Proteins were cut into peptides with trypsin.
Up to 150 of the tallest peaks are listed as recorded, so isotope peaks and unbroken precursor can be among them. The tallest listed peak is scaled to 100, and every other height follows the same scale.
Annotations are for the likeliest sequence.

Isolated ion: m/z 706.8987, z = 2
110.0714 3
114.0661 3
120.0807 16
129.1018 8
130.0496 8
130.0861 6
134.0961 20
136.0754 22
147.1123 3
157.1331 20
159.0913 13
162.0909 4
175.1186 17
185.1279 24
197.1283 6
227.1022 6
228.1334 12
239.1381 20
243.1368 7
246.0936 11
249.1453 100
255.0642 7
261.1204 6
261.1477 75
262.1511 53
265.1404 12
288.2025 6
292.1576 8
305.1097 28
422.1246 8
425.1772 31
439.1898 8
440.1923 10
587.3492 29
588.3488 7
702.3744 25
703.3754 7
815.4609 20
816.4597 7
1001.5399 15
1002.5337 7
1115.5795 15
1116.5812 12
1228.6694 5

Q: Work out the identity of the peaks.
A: 157.1331 is a_2, 159.0913 is imm. W, 175.1186 is y_1, 185.1279 is b_2, 288.2025 is y_2, 587.3492 is y_5, 588.3488 is y_5+i, 702.3744 is y_6, 703.3754 is y_6+i, 815.4609 is y_7, 816.4597 is y_7+i, 1001.5399 is y_8, 1115.5795 is y_9, 1116.5812 is y_9+i, 1228.6694 is y_10

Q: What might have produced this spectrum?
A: LAINWIDGEILR
Conf.: very strong, 99%
Not ruled out: none